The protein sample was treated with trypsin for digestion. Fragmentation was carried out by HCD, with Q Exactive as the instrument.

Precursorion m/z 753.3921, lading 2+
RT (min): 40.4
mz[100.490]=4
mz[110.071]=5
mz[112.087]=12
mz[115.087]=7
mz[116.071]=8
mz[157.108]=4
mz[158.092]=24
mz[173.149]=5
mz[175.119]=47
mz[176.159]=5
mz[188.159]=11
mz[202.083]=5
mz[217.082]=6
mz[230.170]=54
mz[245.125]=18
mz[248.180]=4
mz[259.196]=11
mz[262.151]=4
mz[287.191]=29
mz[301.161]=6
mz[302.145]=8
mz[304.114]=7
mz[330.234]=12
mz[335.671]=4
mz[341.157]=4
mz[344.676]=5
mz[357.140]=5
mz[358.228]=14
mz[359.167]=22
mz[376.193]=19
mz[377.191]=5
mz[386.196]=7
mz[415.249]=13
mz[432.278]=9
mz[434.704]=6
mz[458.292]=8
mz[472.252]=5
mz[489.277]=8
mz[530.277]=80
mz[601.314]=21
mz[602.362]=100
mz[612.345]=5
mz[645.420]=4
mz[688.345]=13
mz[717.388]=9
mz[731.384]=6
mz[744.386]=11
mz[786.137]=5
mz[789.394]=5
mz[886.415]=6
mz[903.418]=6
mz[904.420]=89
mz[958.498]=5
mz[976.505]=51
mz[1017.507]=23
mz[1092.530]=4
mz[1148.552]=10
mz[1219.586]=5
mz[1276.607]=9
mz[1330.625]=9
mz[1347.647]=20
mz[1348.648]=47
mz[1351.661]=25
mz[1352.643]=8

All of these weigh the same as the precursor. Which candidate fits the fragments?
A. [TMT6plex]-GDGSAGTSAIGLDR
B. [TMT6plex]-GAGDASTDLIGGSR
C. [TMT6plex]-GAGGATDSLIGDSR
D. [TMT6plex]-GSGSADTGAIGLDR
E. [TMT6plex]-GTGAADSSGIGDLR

The answer is B. b and y ions that find a matching peak: 3 for A, 18 for B, 7 for C, 3 for D and 5 for E.

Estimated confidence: almost certain
Ion assignments: {"y1": 175.12, "y2": 262.15, "y4": 376.19, "y5": 489.28, "y6": 602.36, "y7": 717.39, "y10": 976.51, "y12": 1148.55, "y13": 1219.59, "b1": 287.19, "b2": 358.23, "b3": 415.25, "b4": 530.28, "b5": 601.31, "b6": 688.35, "b7": 789.39, "b8": 904.42, "b9": 1017.51, "y1-H2O": 157.11, "y1-NH3": 158.09, "y2-NH3": 245.13, "y3-H2O": 301.16, "y3-NH3": 302.15, "y4-NH3": 359.17, "y5-NH3": 472.25, "y10-H2O": 958.50, "b8-H2O": 886.42, "a1": 259.20, "a2": 330.23, "precursor-H2O++": 744.39, "int. GGS": 202.08, "int. TD": 217.08, "int. STD": 304.11, "R-NH3 immonium": 112.09, "cleaved tag": 230.17}